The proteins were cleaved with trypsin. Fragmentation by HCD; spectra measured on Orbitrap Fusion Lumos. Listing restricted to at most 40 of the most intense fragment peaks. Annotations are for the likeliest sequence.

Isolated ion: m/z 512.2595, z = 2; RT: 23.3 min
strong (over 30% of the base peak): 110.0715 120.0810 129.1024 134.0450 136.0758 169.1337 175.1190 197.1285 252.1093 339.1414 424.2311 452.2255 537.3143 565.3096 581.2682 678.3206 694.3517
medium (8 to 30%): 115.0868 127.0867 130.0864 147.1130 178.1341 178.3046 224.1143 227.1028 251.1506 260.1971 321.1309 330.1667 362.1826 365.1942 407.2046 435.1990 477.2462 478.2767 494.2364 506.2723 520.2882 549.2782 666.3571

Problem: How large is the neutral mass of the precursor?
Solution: The m/z less the proton mass (1.00728), all multiplied by 2, is 1022.504 Da.

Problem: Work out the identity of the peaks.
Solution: 134.05 [y1 +D]; 330.17 [y3 +PV]; 452.23 [b4]; 565.31 [b5 +L]; 694.35 [b6 +E]; 435.20 [b4-17]; 424.23 [a4]; 537.31 [a5]; 666.36 [a6]; 321.13 [internal-SNH-18]; 339.14 [internal-SNH]; 365.19 [internal-NHL]; 477.25 [internal-HLEP]; 494.24 [internal-NHLE]; 110.07 [H immonium]

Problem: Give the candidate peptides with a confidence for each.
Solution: LSNHLEPVD, probability 0.95

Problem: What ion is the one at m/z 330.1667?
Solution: What appears at m/z 330.1667 is y3, namely the last 3 residues (PVD), charge 1+.